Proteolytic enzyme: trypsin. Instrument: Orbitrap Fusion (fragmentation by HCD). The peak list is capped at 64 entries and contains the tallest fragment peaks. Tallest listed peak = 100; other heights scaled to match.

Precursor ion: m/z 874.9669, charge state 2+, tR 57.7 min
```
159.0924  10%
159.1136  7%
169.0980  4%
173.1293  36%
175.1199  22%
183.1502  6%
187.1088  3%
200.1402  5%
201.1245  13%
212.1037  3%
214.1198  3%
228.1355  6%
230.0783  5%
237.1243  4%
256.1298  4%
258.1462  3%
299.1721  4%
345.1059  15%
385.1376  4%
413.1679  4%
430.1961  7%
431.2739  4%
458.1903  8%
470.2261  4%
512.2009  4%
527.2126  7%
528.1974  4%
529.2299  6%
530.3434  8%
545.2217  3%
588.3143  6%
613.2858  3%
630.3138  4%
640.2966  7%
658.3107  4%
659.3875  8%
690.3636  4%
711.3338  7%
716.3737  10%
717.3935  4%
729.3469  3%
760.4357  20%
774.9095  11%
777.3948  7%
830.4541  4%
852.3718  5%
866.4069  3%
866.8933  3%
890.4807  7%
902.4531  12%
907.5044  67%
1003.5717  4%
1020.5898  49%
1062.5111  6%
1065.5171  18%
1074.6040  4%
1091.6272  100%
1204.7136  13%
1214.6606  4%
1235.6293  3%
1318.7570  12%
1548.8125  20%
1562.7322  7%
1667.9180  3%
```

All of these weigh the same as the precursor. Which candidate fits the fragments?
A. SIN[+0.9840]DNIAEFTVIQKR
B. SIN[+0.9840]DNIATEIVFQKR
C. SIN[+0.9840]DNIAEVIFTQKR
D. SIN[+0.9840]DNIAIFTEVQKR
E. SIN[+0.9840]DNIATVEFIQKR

Chosen: D (SIN[+0.9840]DNIAIFTEVQKR).

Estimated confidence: secure, 98%
Annotation:
  173.1293 a2
  175.1199 y1
  200.1402 int NI-CO
  201.1245 b2
  228.1355 int NI
  230.0783 int DN
  299.1721 int NIA
  345.1059 int N[+0.9840]DN
  413.1679 b4-H2O
  431.2739 y3
  458.1903 int IN[+0.9840]DN
  527.2126 b5-H2O
  528.1974 b5-NH3
  530.3434 y4
  545.2217 b5
  630.3138 a6
  640.2966 b6-H2O
  658.3107 b6
  659.3875 y5
  711.3338 b7-H2O
  717.3935 y12 2+
  729.3469 b7
  760.4357 y6
  774.9095 y13 2+
  890.4807 y7-NH3
  907.5044 y7
  1003.5717 y8-NH3
  1020.5898 y8
  1074.6040 y9-NH3
  1091.6272 y9
  1204.7136 y10
  1318.7570 y11
  1548.8125 y13